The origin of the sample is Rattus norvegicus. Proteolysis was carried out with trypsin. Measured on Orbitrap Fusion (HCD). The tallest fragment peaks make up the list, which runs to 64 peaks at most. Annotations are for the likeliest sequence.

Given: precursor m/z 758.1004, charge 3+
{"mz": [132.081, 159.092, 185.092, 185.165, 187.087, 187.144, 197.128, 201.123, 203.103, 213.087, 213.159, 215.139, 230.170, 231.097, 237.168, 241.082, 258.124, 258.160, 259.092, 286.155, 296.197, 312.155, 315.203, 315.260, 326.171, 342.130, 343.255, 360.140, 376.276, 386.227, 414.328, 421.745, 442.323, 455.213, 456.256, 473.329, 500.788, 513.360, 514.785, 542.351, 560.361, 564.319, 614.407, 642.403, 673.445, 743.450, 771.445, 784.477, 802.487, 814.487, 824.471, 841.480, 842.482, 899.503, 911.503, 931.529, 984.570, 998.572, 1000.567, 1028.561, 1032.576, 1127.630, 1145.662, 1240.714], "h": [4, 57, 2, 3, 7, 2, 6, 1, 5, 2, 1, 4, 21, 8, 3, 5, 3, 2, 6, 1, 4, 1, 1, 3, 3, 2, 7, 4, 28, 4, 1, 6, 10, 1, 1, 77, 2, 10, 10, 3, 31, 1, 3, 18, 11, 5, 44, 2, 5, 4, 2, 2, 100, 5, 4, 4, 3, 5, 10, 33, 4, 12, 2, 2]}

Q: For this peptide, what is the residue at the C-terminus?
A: Lysine, i.e. K.

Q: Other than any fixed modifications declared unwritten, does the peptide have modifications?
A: Yes. On the peptide: a TMT 6/10/11-plex tag on the N-terminus and a TMT 6/10/11-plex tag on K16.

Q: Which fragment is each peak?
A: y1 at 376.28; y2 at 473.33; y2^2 at 237.17; y3 at 560.36; y4 at 673.45; y5 at 802.49; y6 at 931.53; y7 at 1032.58; y8 at 1145.66; b1 at 343.26; b2 at 442.32; b3 at 513.36; b4 at 642.40; b5 at 771.45; b6 at 842.48; b7 at 1028.56; b8 at 1127.63; b9 at 1240.71; y3-18 at 542.35; y5-18 at 784.48; b6-18 at 824.47; a1 at 315.26; a2 at 414.33; a4 at 614.41; a5 at 743.45; a6 at 814.49; a7 at 1000.57; int(SP) at 185.09; int(VL-28) at 185.17; int(LT-28) at 187.14; int(LT-18) at 197.13; int(LS) at 201.12; int(TE-28) at 203.10; int(TE-18) at 213.09; int(VL) at 213.16; int(LT) at 215.14; int(TE) at 231.10; int(EE-18) at 241.08; int(AW) at 258.12; int(WV-28) at 258.16; int(EE) at 259.09; int(WV) at 286.16; int(TEE-18) at 342.13; int(TEE) at 360.14; imm. W at 159.09; tag ion at 230.17

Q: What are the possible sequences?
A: {"[TMT6plex]-LVAEEAWVLTEELSPK[TMT6plex]": "confident"}